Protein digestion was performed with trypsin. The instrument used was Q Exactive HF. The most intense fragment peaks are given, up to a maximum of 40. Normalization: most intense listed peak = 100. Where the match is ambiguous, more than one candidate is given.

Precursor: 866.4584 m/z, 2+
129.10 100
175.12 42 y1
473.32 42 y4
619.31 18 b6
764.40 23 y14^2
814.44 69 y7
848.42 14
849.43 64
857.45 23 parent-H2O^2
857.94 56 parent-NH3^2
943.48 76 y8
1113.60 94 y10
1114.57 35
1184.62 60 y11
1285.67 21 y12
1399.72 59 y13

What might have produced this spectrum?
{"GFKNTAGIEPEDVAKR": 0.99}

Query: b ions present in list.
b6.

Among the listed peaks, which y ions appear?
y1, y4, y7, y8, y10, y11, y12, y13 and y14.

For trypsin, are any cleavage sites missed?
Yes, 2; the enzyme did not cut after K3 and K15.

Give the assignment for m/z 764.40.
mz=764.40; ion=y14^2; description=the last 14 residues (KNTAGIEPEDVAKR), charge 2+